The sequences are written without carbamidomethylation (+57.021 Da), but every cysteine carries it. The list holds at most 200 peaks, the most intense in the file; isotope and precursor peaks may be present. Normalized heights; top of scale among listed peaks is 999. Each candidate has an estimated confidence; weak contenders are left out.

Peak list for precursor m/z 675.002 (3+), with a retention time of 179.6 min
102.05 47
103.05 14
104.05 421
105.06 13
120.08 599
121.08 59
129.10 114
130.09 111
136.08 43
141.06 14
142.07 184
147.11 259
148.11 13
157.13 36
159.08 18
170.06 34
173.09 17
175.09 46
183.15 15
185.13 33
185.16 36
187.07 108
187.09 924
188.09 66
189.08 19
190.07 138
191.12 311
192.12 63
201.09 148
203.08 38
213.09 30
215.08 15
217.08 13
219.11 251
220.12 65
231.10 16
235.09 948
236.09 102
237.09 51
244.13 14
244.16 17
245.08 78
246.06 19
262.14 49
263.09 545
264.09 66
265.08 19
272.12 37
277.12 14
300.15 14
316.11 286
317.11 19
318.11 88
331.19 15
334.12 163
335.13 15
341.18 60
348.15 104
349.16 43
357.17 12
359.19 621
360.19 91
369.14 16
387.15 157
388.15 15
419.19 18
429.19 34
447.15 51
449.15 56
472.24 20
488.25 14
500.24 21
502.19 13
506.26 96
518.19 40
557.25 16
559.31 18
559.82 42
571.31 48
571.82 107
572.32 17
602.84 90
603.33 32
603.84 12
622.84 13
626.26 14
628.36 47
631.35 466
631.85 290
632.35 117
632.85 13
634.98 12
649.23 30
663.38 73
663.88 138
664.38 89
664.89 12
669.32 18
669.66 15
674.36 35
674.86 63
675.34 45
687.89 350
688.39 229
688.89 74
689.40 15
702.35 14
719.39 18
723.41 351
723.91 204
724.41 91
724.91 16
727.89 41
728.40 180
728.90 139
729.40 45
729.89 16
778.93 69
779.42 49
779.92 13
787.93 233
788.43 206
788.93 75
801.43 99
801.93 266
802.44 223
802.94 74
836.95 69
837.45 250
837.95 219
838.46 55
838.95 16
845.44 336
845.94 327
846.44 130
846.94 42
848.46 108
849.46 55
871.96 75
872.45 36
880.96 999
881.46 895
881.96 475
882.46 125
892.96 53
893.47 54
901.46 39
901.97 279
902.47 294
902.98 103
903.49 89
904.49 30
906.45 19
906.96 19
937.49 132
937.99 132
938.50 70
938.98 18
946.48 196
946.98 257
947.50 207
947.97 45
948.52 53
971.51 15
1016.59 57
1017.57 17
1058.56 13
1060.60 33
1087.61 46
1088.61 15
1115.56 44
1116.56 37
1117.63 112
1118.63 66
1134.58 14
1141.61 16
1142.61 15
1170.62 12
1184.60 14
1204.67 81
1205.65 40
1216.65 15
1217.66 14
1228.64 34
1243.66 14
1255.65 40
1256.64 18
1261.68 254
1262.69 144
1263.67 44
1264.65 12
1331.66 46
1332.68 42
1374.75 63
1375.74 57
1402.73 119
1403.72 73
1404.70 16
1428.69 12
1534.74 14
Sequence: MMADEALGSGLVSRVFPDK - confident
Intensity explained: 63% | Protein match: Delta(3,5)-Delta(2,4)-dienoyl-CoA isomerase, mitochondrial (ECH1, Q13011) | Precursor neutral mass: 2021.984 Da | Order not shown by the fragments: L11-V12, S13-V15
Fragment matches:
* 102.05 = imm E
* 104.05 = imm M
* 105.06 = imm M iso1
* 120.08 = imm F
* 121.08 = imm F iso1
* 129.10 = y1-H2O
* 130.09 = y1-NH3
* 147.11 = y1
* 148.11 = y1 iso1
* 157.13 = int. AL-CO
* 159.08 = int. AD-CO
* 173.09 = int. EA-CO
* 175.09 = int. MA-CO
* 185.13 = int. AL
* 187.07 = int. AD
* 201.09 = int. EA
* 203.08 = int. MA
* 213.09 = int. PD
* 235.09 = a2
* 236.09 = a2 iso1
* 244.13 = y2-H2O
* 245.08 = b2-H2O
* 262.14 = y2
* 263.09 = b2
* 264.09 = b2 iso1
* 316.11 = b3-H2O
* 317.11 = b3-H2O iso1
* 318.11 = int. MAD
* 334.12 = b3
* 335.13 = b3 iso1
* 341.18 = y3-H2O
* 359.19 = y3
* 360.19 = y3 iso1
* 387.15 = int. ADEA
* 388.15 = int. ADEA iso1
* 429.19 = int. DEAL
* 447.15 = int. MADE
* 449.15 = b4
* 488.25 = y4-H2O
* 506.26 = y4
* 559.31 = y10 2+
* 602.84 = y11 2+
* 622.84 = y12-NH3 2+
* 631.35 = y12 2+
* 631.85 = y12 2+ iso1
* 632.35 = y12 2+ iso2
* 632.85 = y12 2+ iso3
* 649.23 = b6
* 669.32 = p-NH3 3+
* 669.66 = p-NH3 3+ iso1
* 687.89 = y13 2+
* 688.39 = y13 2+ iso1
* 688.89 = y13 2+ iso2
* 723.41 = y14 2+
* 723.91 = y14 2+ iso1
* 724.41 = y14 2+ iso2
* 724.91 = y14 2+ iso3
* 778.93 = y15-H2O 2+
* 787.93 = y15 2+
* 788.43 = y15 2+ iso1
* 788.93 = y15 2+ iso2
* 845.44 = y16 2+
* 845.94 = y16 2+ iso1
* 846.44 = y16 2+ iso2
* 846.94 = y16 2+ iso3
* 848.46 = y7
* 849.46 = y7 iso1
* 871.96 = y17-H2O 2+
* 880.96 = y17 2+
* 881.46 = y17 2+ iso1
* 881.96 = y17 2+ iso2
* 882.46 = y17 2+ iso3
* 946.48 = y18 2+
* 946.98 = y18 2+ iso1
* 1060.60 = y9
* 1117.63 = y10
* 1118.63 = y10 iso1
* 1204.67 = y11
* 1261.68 = y12
* 1262.69 = y12 iso1

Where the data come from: Taxon: Homo sapiens. Proteins were proteolysed with trypsin. The technique used to fragment the peptides was HCD.